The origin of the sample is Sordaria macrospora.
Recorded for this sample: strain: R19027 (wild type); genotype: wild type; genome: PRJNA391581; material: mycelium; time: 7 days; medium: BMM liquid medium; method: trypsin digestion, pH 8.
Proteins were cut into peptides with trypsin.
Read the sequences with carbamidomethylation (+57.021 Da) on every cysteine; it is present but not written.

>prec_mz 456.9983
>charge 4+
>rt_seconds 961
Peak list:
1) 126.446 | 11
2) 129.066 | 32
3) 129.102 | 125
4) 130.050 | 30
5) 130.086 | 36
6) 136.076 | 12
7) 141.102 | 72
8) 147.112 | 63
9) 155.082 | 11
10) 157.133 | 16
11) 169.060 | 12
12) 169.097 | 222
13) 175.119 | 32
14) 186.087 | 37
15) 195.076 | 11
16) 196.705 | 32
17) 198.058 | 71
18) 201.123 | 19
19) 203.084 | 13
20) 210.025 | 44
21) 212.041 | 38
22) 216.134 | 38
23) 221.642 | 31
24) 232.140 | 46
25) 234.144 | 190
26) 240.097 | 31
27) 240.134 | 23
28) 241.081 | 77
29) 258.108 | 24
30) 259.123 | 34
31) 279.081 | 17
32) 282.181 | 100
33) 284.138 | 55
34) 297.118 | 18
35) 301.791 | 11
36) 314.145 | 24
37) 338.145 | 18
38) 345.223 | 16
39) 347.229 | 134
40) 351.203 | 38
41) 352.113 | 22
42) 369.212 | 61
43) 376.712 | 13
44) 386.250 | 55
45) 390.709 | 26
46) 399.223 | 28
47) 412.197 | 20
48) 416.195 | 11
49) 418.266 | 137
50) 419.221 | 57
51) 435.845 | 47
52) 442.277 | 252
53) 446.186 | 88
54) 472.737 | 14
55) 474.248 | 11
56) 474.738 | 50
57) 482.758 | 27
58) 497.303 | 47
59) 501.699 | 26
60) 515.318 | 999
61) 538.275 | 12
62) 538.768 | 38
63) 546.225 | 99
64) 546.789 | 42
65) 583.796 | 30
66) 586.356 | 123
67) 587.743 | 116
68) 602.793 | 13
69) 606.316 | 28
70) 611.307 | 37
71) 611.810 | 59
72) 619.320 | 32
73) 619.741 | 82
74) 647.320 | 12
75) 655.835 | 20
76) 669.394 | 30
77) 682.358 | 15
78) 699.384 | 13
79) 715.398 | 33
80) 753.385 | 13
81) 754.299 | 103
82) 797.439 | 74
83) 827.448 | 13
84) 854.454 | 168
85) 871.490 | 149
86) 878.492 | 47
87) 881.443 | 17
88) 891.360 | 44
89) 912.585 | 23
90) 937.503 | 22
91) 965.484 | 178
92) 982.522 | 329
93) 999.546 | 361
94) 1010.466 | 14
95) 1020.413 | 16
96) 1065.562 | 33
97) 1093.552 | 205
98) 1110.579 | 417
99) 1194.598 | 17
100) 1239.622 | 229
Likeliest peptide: TKRPWQGQQEAPALSK - 99%
Formula: C80H129N25O24
Theoretical neutral mass: 1823.9642 Da
Organism: Sordaria macrospora
Precursor neutral mass: 1823.964 Da
Ions assigned: 129.102 y1-H2O, 130.086 y1-NH3, 141.102 internal AP-CO, 147.112 y1, 169.097 internal AP, 186.087 internal QG, 201.123 y4-NH3++, 216.134 y2-H2O, 234.144 y2, 240.097 internal QE-H2O, 240.134 internal APA, 258.108 internal QE, 282.181 internal PAL, 284.138 internal PW, 314.145 internal QGQ, 347.229 y3, 369.212 internal PALS, 386.250 b3, 390.709 b6-NH3++, 399.223 b6++, 412.197 internal PWQ, 418.266 y4, 419.221 b7-NH3++, 482.758 b8-H2O++, 497.303 y5-H2O, 515.318 y5, 546.789 b9-H2O++, 586.356 y6, 611.307 b10-H2O++, 647.320 b11-NH3++, 655.835 b11++, 715.398 y7, 797.439 b6, 854.454 b7, 965.484 b8-NH3, 982.522 b8, 1093.552 b9-NH3, 1110.579 b9, 1239.622 b10